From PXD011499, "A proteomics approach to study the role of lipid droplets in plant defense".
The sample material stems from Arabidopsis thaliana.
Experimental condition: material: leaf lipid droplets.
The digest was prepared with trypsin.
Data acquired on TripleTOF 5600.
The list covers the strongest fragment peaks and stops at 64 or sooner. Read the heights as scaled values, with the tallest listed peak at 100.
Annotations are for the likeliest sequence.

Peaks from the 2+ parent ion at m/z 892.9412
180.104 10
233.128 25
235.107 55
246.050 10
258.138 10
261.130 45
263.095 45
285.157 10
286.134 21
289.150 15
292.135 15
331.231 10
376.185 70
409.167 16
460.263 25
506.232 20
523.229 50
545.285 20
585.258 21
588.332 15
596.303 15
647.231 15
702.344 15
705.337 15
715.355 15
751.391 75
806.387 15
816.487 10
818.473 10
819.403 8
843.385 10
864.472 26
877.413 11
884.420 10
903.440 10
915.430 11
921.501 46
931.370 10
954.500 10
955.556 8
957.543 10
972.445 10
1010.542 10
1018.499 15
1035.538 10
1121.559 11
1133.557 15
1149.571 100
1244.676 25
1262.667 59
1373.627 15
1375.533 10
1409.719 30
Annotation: y10 1149.571, y6 751.391, b3 376.185, y11 1262.667, a2 235.107, b4 523.229, y8 921.501, y12 1409.719, y7 864.472, y11-H2O 1244.676, y5 588.332, y9-NH3 1018.499, b10-CH4SO 1133.557, y3 331.231, p-NH3++ 884.420, y9 1035.538
Suggested sequence: DFLM[+15.9949]INNGIYQEIAK [99%]
Molecular formula: C80H125N19O25S
Precursor mass error: -7.6 ppm
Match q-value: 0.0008
Observed mass: 1783.868 Da
Residues the ladder does not order: D1-L3, Q11-E12, I13-K15